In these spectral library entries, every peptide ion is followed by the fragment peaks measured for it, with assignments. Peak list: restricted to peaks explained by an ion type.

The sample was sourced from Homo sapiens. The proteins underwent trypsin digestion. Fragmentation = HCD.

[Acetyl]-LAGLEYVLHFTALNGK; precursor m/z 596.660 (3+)
128.107 100 a1+
129.102 19 y1-H2O+
130.086 9 y1-NH3+
136.076 32 imm(Y)
147.112 19 y1+
199.145 35 a2+
204.134 16 y2+
209.128 8 b2-H2O+
227.139 7 b2+
242.149 4 AGL internal
266.148 4 b3-H2O+
284.160 21 b3+
300.156 6 GLE internal
301.152 6 y3-NH3+
318.179 7 y3+
371.190 6 AGLE internal
463.215 5 GLEY internal
502.301 6 y5+
603.348 5 y6+
750.415 22 y7+
887.472 22 y8+
1000.553 15 y9+
1099.614 5 y10+
P(correct): 0.99